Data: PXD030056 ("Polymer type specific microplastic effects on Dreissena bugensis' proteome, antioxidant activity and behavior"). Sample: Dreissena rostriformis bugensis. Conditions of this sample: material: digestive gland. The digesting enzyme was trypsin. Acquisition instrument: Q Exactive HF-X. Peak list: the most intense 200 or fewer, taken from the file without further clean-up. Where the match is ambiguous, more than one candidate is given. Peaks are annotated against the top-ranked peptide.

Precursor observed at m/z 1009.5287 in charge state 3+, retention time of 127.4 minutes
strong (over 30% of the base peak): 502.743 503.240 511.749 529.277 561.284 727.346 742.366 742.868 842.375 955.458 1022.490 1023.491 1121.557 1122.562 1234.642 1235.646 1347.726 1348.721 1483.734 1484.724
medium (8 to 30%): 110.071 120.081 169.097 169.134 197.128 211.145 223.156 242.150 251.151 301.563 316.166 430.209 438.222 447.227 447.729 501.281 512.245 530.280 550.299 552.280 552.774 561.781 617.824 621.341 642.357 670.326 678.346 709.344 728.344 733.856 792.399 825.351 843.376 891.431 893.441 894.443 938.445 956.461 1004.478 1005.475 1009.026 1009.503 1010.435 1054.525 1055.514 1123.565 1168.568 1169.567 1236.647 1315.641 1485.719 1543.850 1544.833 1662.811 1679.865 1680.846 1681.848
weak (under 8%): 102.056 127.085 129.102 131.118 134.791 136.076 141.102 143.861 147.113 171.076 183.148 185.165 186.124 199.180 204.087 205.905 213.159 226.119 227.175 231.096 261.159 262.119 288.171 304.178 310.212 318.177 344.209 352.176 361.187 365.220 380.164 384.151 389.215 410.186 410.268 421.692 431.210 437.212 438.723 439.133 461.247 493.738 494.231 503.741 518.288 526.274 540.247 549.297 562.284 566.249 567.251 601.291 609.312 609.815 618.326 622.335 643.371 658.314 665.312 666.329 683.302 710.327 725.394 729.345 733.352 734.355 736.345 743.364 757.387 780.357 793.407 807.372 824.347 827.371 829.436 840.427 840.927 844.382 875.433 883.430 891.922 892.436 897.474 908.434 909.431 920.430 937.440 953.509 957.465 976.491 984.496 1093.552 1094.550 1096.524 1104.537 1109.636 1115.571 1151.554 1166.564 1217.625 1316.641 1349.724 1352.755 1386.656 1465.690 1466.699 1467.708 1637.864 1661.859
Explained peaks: y1 at 147.113 | y2 at 261.159 | y3 at 318.177 | y4 at 389.215 | y5 at 526.274 | y7 at 670.326 | y8 at 727.346 | y9 at 842.375 | y9++ at 421.692 | y10 at 955.458 | y11 at 1054.525 | y12 at 1168.568 | y13 at 1315.641 | y15 at 1483.734 | y15++ at 742.366 | y17 at 1679.865 | y17++ at 840.427 | y19++ at 953.509 | b2 at 251.151 | b4 at 437.212 | b5 at 550.299 | b6 at 621.341 | b8 at 792.399 | b9 at 893.441 | b9++ at 447.227 | b10 at 1022.490 | b10++ at 511.749 | b11 at 1121.557 | b11++ at 561.284 | b12 at 1234.642 | b12++ at 617.824 | b13 at 1347.726 | b15 at 1543.850 | y1-H2O at 129.102 | y8-H2O at 709.344 | y8-NH3 at 710.327 | y9-NH3 at 825.351 | y10-H2O at 937.440 | y12-NH3 at 1151.554 | y15-NH3 at 1466.699 | y15-NH3++ at 733.856 | y17-NH3 at 1662.811 | b3-H2O at 304.178 | b9-H2O at 875.433 | b9-H2O++ at 438.222 | b10-H2O at 1004.478 | b10-H2O++ at 502.743 | b11-NH3 at 1104.537 | b11-H2O++ at 552.280 | b11-NH3++ at 552.774 | b12-NH3 at 1217.625 | b12-NH3++ at 609.312 | a2 at 223.156 | internal PA-CO at 141.102 | internal PA at 169.097 | internal PV-CO at 169.134 | internal LP-CO at 183.148 | internal VI-CO at 185.165 | internal PV at 197.128 | internal IL-CO at 199.180 | internal LP at 211.145 | internal VI at 213.159 | internal IL at 227.175 | internal TE at 231.096 | internal LAG at 242.150 | internal FN at 262.119 | internal LPV at 310.212 | internal PAF at 316.166 | internal FNV at 361.187 | internal PVPA at 365.220 | internal PAFN at 430.209 | internal PAFNV at 529.277 | internal PAFNVI at 642.357 | imm E at 102.056 | imm H at 110.071 | imm F at 120.081 | internal PAFN iso1 at 431.210 | b9-H2O++ iso1 at 438.723 | b9++ iso1 at 447.729 | b10-H2O++ iso1 at 503.240 | b10-H2O++ iso2 at 503.741 | internal PAFNV iso1 at 530.280 | b11++ iso1 at 561.781 | b11++ iso2 at 562.284 | b12-NH3++ iso1 at 609.815 | b12++ iso1 at 618.326 | y8 iso1 at 728.344 | y8 iso2 at 729.345 | y15-NH3++ iso1 at 734.355 | y15++ iso1 at 742.868 | y15++ iso2 at 743.364 | b8 iso1 at 793.407 | y17++ iso1 at 840.927 | y9 iso1 at 843.376 | y9 iso2 at 844.382 | b9 iso1 at 894.443 | y10-H2O iso1 at 938.445 | y10 iso1 at 956.461 | y10 iso2 at 957.465 | b10-H2O iso1 at 1005.475 | b10 iso1 at 1023.491 | b11 iso1 at 1122.562 | b11 iso2 at 1123.565 | y12 iso1 at 1169.567 | b12 iso1 at 1235.646 | b12 iso2 at 1236.647 | y13 iso1 at 1316.641 | b13 iso1 at 1348.721 | b13 iso2 at 1349.724 | y15-NH3 iso1 at 1467.708
Top candidate: HIADLAGNTEVILPVPAFNVIN[Deamidated]GGSHAGNK, 0.99
PTMs: deamidation on N22 | Precursor mass error: +0.7 ppm | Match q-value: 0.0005 | Source protein: Enolase (DPMN_159151, A0A9D4IQG2) | Position in protein: 133-162